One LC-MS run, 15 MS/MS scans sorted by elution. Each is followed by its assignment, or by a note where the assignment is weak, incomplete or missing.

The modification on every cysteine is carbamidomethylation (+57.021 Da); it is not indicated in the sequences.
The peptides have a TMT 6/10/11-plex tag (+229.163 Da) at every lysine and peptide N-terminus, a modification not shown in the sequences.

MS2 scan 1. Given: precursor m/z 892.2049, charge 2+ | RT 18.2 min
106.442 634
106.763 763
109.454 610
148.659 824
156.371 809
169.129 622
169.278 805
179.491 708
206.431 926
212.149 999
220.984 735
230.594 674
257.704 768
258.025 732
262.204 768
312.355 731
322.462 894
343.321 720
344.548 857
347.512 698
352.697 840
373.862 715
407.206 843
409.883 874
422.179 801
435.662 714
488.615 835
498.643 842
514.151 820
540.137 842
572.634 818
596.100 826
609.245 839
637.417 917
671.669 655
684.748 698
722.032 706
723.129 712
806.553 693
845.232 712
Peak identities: no assignments
Assignment: no peptide assigned

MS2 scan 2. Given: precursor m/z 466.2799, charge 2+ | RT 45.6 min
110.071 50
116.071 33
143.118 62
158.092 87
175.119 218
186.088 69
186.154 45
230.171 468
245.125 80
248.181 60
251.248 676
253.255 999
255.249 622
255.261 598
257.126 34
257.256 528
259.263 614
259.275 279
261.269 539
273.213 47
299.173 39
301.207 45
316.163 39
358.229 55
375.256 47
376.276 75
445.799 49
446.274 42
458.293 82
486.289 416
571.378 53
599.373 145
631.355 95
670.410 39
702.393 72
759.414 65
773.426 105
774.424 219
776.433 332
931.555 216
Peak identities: 230.171: tag ion; 486.289: b3; 175.119: y1; 931.555: prec; 599.373: b4; 631.355: y6; 158.092: y1-NH3; 458.293: a3; 245.125: y2-NH3; 358.229: b2; 571.378: a4; 273.213: a1; 301.207: b1; 446.274: y4; 316.163: y3-NH3; 670.410: b5
Assignment: AGQLASR
Chance of being right: 90%

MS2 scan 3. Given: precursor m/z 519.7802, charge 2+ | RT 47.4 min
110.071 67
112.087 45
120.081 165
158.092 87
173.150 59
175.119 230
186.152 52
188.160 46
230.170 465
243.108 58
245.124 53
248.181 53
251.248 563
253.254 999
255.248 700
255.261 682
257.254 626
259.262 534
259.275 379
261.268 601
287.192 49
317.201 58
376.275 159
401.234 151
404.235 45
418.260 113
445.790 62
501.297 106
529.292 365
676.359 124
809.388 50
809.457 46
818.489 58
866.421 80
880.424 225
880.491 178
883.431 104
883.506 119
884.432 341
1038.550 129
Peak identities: 230.170: tag ion; 529.292: b3; 175.119: y1; 120.081: imm. F; 401.234: b2; 1038.550: prec; 676.359: b4; 501.297: a3; 158.092: y1-NH3; 245.124: y2-NH3; 287.192: b1; 112.087: imm. R-NH3
Assignment: GNQFTSR
Chance of being right: 70%

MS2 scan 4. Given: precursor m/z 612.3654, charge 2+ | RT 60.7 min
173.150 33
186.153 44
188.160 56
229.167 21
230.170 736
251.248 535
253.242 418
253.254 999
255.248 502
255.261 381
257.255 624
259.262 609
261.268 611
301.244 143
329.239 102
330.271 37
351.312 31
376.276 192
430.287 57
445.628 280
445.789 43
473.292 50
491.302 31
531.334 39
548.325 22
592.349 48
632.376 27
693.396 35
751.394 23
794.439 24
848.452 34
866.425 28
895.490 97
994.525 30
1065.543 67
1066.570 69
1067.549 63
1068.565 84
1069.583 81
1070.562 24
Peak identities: 230.170: tag ion; 376.276: y1; 301.244: a1; 329.239: b1; 895.490: y6; 430.287: b2; 473.292: y2-H2O; 592.349: y3; 531.334: b3; 693.396: y4; 848.452: b6; 491.302: y2; 632.376: b4; 794.439: y5
Assignment: VTTTTDK
Chance of being right: 90%

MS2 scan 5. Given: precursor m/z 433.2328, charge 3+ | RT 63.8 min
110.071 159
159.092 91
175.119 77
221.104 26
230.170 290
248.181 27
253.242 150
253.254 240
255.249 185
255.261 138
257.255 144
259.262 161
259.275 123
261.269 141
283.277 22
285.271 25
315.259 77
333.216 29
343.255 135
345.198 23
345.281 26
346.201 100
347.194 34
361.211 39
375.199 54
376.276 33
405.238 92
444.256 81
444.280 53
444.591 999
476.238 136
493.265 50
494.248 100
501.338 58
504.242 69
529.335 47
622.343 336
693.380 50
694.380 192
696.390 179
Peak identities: 230.170: tag ion; 110.071: imm. H; 343.255: b1; 159.092: imm. W; 175.119: y1; 315.259: a1; 504.242: y4; 501.338: a2; 375.199: y3; 529.335: b2
Assignment: LWQHEAER
Chance of being right: 75%

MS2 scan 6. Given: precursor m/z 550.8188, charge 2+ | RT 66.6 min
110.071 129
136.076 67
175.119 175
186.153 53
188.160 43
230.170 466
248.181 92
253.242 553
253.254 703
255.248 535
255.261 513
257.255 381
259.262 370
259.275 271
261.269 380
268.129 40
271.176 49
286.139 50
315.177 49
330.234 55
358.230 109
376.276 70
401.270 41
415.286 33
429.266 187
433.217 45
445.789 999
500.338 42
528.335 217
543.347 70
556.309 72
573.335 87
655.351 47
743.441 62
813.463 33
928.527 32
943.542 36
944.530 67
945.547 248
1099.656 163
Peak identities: no assignments
Assignment: no confident match

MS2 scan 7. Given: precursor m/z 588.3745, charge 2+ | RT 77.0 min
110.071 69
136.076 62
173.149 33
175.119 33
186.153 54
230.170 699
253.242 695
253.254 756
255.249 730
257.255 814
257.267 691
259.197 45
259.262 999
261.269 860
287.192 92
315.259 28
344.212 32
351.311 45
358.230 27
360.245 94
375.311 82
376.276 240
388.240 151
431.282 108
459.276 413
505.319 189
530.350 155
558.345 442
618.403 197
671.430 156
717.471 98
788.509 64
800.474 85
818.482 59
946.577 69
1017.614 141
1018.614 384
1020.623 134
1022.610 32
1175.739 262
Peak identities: 230.170: tag ion; 558.345: b4; 459.276: b3; 1175.739: prec; 376.276: y1; 618.403: y3; 505.319: y2; 671.430: b5; 530.350: a4; 388.240: b2; 431.282: a3; 717.471: y4; 360.245: a2; 287.192: b1; 800.474: b6; 788.509: y5; 259.197: a1
Assignment: GTAVIEK
Chance of being right: 90%

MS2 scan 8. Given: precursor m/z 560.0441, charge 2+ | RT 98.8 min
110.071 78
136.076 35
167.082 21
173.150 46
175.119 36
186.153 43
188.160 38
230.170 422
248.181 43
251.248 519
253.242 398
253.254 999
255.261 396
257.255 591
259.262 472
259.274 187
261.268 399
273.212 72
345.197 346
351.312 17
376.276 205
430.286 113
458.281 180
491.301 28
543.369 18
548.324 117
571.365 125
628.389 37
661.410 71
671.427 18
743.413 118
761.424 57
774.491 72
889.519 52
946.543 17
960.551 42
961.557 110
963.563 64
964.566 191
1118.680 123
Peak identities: no assignments
Assignment: unassigned

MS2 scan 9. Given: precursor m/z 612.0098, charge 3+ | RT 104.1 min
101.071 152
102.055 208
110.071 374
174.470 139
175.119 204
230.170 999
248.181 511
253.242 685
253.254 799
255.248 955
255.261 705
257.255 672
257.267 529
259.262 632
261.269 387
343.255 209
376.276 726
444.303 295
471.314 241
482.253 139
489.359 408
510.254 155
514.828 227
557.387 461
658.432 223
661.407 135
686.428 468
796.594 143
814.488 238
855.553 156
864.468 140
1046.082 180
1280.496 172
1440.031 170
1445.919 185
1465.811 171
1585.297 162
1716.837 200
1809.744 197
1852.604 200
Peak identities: 230.170: tag ion; 376.276: y1; 686.428: b4; 557.387: b3; 489.359: y2; 444.303: b2; 814.488: b5; 658.432: a4; 343.255: b1; 102.055: imm. E; 101.071: imm. Q
Assignment: LTIEQCNQEIK
Chance of being right: 98%

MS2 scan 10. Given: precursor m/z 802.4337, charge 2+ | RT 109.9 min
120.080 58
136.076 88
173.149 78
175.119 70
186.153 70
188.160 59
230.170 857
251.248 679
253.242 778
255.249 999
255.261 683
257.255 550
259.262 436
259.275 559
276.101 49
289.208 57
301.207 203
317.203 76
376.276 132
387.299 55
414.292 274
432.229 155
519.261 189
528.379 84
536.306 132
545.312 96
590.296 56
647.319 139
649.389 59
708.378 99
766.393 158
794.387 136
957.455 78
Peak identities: no assignments
Assignment: unassigned
Seems to contain ions of: SSDAGFYICK/2 at m/z 803.42, with 376.276: y1; 519.261: b3; 536.306: y2; 590.296: b4; 647.319: b5; 649.389: y3; 794.387: b6; 957.455: b7

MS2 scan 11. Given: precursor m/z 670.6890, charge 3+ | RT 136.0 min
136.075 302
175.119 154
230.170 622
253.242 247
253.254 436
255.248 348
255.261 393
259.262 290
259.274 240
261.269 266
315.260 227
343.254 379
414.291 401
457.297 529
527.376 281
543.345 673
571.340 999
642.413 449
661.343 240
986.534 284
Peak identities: 230.170: tag ion; 414.291: b2; 343.254: b1; 136.075: imm. Y; 986.534: b7; 527.376: b3; 661.343: y5; 315.260: a1; 175.119: y1
Assignment: LALQSEDYSLQMVQR
Chance of being right: 90%

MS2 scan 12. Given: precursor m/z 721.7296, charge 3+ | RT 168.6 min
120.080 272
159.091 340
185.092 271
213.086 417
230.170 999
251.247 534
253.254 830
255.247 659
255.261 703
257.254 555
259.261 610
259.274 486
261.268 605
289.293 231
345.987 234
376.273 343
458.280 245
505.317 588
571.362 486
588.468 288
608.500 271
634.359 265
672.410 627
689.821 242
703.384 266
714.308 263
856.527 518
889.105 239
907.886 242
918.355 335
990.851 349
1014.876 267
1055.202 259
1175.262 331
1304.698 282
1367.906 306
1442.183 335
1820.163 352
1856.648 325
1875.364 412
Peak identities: 230.170: tag ion; 672.410: b4; 505.317: y2; 856.527: b6; 571.362: b3; 376.273: y1; 159.091: imm. W; 120.080: imm. F; 634.359: y3; 458.280: b2
Assignment: VELTIAPDFQWEEK
Chance of being right: 95%

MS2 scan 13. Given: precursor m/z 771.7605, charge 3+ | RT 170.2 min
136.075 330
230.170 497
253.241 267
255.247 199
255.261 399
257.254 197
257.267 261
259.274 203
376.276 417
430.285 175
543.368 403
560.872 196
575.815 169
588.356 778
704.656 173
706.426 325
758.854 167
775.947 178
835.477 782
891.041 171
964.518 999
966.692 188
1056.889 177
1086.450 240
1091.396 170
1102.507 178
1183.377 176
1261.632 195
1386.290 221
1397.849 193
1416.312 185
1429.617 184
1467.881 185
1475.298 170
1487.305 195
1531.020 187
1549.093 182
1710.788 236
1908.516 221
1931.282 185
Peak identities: 964.518: b6; 835.477: b5; 588.356: y3; 230.170: tag ion; 376.276: y1; 543.368: b3; 136.075: imm. Y; 706.426: b4; 430.285: b2
Assignment: TVLYEEVESVALYPDK
Chance of being right: 90%

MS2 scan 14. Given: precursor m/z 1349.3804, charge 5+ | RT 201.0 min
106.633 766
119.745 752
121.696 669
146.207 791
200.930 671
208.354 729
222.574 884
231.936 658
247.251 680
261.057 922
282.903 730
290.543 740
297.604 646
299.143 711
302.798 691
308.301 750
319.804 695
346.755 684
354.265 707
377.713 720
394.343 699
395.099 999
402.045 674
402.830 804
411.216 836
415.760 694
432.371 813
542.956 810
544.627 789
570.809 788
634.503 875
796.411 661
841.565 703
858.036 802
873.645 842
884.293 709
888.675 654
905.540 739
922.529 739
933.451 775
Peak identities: no assignments
Assignment: no reliable match

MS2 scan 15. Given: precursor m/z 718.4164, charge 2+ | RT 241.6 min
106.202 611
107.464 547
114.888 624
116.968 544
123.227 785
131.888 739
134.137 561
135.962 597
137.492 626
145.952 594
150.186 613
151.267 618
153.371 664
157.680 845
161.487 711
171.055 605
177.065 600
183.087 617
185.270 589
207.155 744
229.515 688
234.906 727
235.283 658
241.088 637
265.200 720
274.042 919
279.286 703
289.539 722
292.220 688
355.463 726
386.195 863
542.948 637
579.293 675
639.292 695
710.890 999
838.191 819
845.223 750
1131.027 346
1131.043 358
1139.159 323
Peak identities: no assignments
Assignment: not identified

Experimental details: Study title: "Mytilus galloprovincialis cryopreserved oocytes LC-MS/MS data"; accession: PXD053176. The origin of the sample is Mytilus galloprovincialis. The study tests how two cryoprotectants, dimethyl sulfoxide and ethylene glycol, affect Mediterranean mussel oocytes, either alone with flash freezing or followed by monitored slow freezing, against seawater controls. Oocytes from four females were split into five treatments. The 20 samples were TMT-labelled and pooled, so each run holds a mix of conditions. Protease for the digest: trypsin. Instrument used: LTQ Orbitrap Elite.